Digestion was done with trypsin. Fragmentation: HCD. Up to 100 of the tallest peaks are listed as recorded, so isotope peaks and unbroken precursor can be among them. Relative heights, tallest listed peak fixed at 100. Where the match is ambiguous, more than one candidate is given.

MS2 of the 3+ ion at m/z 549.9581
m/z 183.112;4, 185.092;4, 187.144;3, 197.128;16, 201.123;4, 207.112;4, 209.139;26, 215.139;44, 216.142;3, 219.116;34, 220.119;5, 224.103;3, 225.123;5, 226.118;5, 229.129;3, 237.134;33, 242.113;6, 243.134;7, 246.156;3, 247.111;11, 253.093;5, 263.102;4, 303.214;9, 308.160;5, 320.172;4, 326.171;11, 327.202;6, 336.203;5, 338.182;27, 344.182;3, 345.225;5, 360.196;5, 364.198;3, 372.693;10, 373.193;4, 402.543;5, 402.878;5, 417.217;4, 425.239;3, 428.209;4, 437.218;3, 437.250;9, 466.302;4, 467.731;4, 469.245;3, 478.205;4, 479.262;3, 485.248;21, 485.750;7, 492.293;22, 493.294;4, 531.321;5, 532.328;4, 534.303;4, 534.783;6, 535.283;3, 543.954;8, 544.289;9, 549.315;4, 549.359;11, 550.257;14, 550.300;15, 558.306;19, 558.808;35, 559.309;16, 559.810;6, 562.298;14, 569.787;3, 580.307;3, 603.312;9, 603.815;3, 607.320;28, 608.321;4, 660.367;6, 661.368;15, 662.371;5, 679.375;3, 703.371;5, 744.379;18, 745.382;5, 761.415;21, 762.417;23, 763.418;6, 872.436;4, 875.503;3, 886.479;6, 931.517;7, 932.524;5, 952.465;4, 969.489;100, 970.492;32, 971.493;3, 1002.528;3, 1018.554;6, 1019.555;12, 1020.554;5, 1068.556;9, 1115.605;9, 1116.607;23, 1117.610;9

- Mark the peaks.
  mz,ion
183.112,internal TV-H2O
197.128,internal VP
201.123,internal TV
209.139,internal VH-CO
215.139,a2
216.142,a2 isotope
225.123,b2-H2O
226.118,internal PQ
229.129,y2-NH3
237.134,internal VH
243.134,b2
246.156,y2
253.093,internal HD
263.102,internal DF
320.172,internal TVH-H2O
326.171,b3-H2O
336.203,internal VHV
338.182,internal TVH
344.182,b3
345.225,y3
372.693,y6^2
373.193,y6^2 isotope
425.239,b4-H2O
428.209,y7-NH3^2
437.250,internal TVHV
478.205,internal PQHD
485.248,y8^2
485.750,y8^2 isotope
492.293,y4
493.294,y4 isotope
534.783,y9^2
535.283,y9^2 isotope
543.954,parent-H2O^3
544.289,parent-H2O^3 isotope
562.298,b5-H2O
569.787,b10-H2O^2
580.307,b5
603.312,y10^2
603.815,y10^2 isotope
607.320,y5
608.321,y5 isotope
661.368,b6-H2O
662.371,b6-H2O isotope
679.375,b6
703.371,y12^2
744.379,y6
745.382,y6 isotope
872.436,y7
886.479,b8-H2O
952.465,y8-NH3
969.489,y8
970.492,y8 isotope
971.493,y8 2nd isotope
1068.556,y9

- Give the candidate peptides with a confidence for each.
  EITVHVPQHDFVAR (0.99)

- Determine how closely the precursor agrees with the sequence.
  The deviation from the calculated m/z of 549.9582 is -0.3 ppm.

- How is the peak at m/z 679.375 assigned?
  m/z 679.375 is labelled b6, which refers to the first 6 residues (EITVHV), charge 1+.

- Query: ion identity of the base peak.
  The peak at m/z 969.489 is y8: the last 8 residues (PQHDFVAR), charge 1+.

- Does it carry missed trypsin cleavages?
  Zero.